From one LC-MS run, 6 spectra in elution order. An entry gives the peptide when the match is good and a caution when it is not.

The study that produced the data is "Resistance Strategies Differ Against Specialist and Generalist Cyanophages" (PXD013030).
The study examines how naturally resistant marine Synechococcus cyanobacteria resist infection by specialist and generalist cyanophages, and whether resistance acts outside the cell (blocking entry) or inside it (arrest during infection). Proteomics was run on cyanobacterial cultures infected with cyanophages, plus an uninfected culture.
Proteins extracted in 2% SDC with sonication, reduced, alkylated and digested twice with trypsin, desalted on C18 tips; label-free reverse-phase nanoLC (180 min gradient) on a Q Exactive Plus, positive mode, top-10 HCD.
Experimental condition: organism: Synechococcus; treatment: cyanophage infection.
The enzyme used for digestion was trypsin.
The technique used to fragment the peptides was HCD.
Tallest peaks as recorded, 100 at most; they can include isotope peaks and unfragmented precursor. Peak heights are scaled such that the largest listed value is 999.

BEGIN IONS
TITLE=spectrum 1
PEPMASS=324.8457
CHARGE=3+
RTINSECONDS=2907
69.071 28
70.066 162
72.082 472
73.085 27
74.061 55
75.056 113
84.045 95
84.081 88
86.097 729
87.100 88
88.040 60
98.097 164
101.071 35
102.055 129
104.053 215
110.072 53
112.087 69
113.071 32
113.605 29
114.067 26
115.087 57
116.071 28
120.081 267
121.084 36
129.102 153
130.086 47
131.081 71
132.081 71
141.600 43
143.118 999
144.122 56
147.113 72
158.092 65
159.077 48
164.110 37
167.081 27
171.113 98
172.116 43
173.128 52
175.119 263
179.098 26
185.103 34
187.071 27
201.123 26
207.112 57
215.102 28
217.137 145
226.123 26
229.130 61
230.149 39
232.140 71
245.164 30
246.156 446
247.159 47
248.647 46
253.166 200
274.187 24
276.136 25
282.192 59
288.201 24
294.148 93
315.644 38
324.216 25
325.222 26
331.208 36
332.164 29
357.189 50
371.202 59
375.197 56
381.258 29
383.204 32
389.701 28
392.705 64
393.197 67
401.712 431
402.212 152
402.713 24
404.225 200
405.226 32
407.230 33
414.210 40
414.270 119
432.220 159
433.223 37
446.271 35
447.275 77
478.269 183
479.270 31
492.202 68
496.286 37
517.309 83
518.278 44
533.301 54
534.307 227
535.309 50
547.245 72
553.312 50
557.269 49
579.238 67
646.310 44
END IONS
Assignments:
a1: 143.118
immonium L/I: 86.097
immonium V: 72.082
y2: 246.156
y7^2+: 401.712
y1: 175.119
y4: 432.220
y7^2+ 13C: 402.212
immonium E: 102.055
b1: 171.113
immonium E-18: 84.045
immonium L/I 13C: 87.100
y5: 547.245
immonium R-17: 112.087
y7-17^2+: 393.197
y1-17: 158.092
y7-18^2+: 392.705
y2-17: 229.130
immonium D: 88.040
int(RVD): 371.202
a1 13C: 144.122
y3: 375.197
y3-18: 357.189
int(GE-28): 159.077
y2 13C: 247.159
y6: 646.310
y4-18: 414.210
y4 13C: 433.223
b2^2+: 164.110
int(VD): 215.102
int(GE): 187.071
immonium V 13C: 73.085
y3-18^2+: 179.098
y7^2+ 13C2: 402.713
Proposed peptide: (cam)-IRVDGEAR - 90%
Mods: carbamidomethylation on the N-terminus; Calculated mass: 971.5148 Da; Stretches of unproven order: none

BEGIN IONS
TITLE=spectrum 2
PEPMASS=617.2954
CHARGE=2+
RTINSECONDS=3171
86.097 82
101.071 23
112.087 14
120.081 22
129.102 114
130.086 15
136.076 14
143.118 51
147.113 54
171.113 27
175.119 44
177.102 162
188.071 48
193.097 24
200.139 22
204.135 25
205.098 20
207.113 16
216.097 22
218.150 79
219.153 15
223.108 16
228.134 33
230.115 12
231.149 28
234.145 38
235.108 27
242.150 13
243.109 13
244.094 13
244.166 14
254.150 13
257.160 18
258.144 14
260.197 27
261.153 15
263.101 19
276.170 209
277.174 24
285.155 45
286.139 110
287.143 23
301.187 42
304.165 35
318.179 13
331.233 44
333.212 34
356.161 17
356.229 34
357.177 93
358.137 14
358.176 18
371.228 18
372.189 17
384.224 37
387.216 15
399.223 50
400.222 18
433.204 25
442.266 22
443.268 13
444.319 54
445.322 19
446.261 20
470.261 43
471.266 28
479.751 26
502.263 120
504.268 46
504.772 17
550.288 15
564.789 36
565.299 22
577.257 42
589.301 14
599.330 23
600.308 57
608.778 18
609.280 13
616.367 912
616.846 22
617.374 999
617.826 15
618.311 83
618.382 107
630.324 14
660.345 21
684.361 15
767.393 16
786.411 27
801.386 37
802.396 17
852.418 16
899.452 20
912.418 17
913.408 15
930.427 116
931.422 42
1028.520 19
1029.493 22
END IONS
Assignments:
a2: 276.170
a1: 177.102
y9: 930.427
y1-18: 129.102
int(VEG): 286.139
y1: 147.113
y3: 301.187
y8: 801.386
b2: 304.165
b3: 433.204
y2: 204.135
a2 13C: 277.174
immonium Q: 101.071
int(VEG) 13C: 287.143
immonium F: 120.081
y10: 1029.493
b1: 205.098
precursor-17^2+: 608.778
y9-18: 912.418
y8 13C: 802.396
y1-17: 130.086
y9-17: 913.408
y6: 630.324
precursor-17^2+ 13C: 609.280
Proposed peptide: (cam)-FVEGNSQNPGK - 80%; or another sequence or form - 20%

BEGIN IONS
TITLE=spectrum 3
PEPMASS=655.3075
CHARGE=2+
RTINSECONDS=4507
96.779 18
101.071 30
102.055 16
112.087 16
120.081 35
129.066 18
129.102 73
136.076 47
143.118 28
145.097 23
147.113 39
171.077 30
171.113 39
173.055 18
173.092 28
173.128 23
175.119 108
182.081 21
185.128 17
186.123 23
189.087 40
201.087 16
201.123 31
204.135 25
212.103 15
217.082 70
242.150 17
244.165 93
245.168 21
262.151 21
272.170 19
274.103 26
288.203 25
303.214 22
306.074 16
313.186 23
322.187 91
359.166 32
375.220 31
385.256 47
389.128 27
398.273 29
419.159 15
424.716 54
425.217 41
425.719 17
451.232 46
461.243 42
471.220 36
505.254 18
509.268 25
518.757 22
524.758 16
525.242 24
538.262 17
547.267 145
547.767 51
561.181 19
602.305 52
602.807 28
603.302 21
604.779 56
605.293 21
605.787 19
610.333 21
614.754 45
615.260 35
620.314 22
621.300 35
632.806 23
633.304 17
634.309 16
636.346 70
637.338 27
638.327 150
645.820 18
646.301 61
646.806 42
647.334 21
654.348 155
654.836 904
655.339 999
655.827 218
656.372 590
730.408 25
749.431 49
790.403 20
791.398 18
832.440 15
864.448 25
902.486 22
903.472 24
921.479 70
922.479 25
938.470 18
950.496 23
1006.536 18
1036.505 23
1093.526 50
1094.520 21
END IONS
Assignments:
y9^2+: 547.267
y1: 175.119
y2: 322.187
b2: 217.082
y7: 921.479
y4: 636.346
precursor-18^2+: 646.301
y10^2+: 604.779
y9^2+ 13C: 547.767
y9: 1093.526
y5: 749.431
y3: 451.232
precursor-18^2+ 13C: 646.806
y7^2+: 461.243
a2: 189.087
immonium F: 120.081
y5^2+: 375.220
b4: 389.128
b3: 274.103
y7 13C: 922.479
y7-18: 903.472
y8: 1036.505
y8^2+: 518.757
y9 13C: 1094.520
b6: 561.181
y9-18^2+: 538.262
immonium R-17: 112.087
immonium E: 102.055
Proposed peptide: TDGDGDIK(cam)EFR - 70%; or another sequence or form - 30%

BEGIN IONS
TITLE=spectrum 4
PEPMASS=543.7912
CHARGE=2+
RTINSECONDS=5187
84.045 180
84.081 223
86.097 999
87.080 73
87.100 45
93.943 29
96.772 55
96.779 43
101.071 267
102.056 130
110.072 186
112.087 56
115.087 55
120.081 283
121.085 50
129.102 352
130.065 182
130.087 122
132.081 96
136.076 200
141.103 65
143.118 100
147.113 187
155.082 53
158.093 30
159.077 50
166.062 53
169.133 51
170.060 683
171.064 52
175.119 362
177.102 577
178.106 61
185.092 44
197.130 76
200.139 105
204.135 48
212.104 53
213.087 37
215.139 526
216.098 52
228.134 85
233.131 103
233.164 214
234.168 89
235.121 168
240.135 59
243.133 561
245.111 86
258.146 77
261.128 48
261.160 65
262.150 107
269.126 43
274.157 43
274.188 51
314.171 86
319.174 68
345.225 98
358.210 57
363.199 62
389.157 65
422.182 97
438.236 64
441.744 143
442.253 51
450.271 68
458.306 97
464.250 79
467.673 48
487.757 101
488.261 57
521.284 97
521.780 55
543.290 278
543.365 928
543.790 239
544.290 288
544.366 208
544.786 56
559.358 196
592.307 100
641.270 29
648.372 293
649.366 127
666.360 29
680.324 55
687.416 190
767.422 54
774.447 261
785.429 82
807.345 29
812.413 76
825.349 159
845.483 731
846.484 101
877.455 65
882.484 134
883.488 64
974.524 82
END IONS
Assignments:
immonium L/I: 86.097
a1: 177.102
y1-18: 129.102
y5: 648.372
precursor^2+ 13C: 544.290
immonium F: 120.081
immonium Q: 101.071
precursor^2+: 543.790
immonium K-17: 84.081
immonium Y: 136.076
y1: 147.113
immonium H: 110.072
immonium Q-17: 84.045
y7^2+: 441.744
y7: 882.484
y1-17: 130.087
y6: 785.429
y2-17: 258.146
b6: 812.413
y7 13C: 883.488
y3: 438.236
a1 13C: 178.106
precursor^2+ 13C2: 544.786
immonium F 13C: 121.085
immonium L/I 13C: 87.100
a2: 274.157
Proposed peptide: (cam)-FPHPIYQK - 65%; or another sequence or form - 35%

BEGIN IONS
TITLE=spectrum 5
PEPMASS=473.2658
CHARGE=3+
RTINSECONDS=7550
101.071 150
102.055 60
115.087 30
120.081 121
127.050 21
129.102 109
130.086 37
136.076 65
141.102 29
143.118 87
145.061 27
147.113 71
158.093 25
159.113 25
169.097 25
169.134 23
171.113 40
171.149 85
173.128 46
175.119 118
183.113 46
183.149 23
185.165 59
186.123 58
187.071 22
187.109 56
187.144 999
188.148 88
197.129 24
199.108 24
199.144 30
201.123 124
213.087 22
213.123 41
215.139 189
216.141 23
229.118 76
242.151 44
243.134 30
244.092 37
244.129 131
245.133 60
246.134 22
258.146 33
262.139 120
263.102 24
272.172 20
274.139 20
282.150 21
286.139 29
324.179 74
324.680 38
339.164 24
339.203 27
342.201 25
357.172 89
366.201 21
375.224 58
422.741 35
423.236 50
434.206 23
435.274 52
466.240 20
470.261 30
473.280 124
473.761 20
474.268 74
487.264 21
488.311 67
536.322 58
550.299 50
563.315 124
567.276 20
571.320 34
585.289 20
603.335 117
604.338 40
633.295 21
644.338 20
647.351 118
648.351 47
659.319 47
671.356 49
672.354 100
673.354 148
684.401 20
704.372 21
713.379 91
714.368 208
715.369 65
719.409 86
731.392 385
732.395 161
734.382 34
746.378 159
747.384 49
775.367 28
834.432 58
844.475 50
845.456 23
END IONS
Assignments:
immonium Q: 101.071
immonium F: 120.081
y5: 647.351
y1: 175.119
y5^2+: 324.179
b1: 186.123
y3: 435.274
y4: 550.299
y5 13C: 648.351
y5^2+ 13C: 324.680
y6: 734.382
b5: 571.320
b2-18^2+: 141.102
y1-17: 158.093
y9-18^2+: 487.264
b6: 684.401
Proposed peptide: (cam)-KLQGSLSPDFIR - 20%; or K(cam)LQGSLSPDFIR - 15%; or another sequence or form - 65%
The peaks do not settle the modification site.

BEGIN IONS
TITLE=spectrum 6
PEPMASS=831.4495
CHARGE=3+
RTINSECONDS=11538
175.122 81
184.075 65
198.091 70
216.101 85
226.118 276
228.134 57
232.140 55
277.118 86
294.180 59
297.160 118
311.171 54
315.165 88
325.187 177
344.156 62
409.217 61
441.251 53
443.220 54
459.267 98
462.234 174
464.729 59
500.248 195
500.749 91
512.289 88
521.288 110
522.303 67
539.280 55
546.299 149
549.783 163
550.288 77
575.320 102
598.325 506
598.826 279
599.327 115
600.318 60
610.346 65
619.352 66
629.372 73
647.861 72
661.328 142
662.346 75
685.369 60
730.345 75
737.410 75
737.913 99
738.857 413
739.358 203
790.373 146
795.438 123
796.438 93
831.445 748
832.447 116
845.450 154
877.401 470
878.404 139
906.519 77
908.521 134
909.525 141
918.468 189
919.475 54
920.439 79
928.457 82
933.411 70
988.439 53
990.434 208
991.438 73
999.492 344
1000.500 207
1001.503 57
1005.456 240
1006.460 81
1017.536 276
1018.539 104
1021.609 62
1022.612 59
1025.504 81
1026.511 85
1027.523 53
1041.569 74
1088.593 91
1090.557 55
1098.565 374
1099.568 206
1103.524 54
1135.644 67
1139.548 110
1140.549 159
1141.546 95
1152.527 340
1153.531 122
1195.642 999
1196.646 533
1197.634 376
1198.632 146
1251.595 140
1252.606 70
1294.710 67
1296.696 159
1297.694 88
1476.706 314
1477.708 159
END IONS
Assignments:
y13: 1195.642
y13 13C: 1196.646
y13^2+: 598.325
b11: 1197.634
b10: 1098.565
b9: 999.492
y13^2+ 13C: 598.826
b9 13C: 1000.500
b10 13C: 1099.568
b9^2+: 500.248
b10^2+: 549.783
b12: 1296.696
y9: 845.450
b11 13C: 1198.632
y13^2+ 13C2: 599.327
y11^2+: 521.288
y5: 459.267
b9^2+ 13C: 500.749
y11-18^2+: 512.289
b12 13C: 1297.694
b8: 928.457
y1: 175.122
b10^2+ 13C: 550.288
y11: 1041.569
y7: 629.372
y14^2+: 647.861
y14: 1294.710
b5: 522.303
b4: 409.217
b6: 685.369
b8^2+: 464.729
b9 13C2: 1001.503
Proposed peptide: SHLALYDQAVVVPGPVTDAVAAAAR via the M+1 peak - 99%
Mods: none; Calculated mass: 2490.3231 Da; Stretches of unproven order: S1-A4, D7-Q8, P13-G14, P15-V16, T17-D18, A19-V20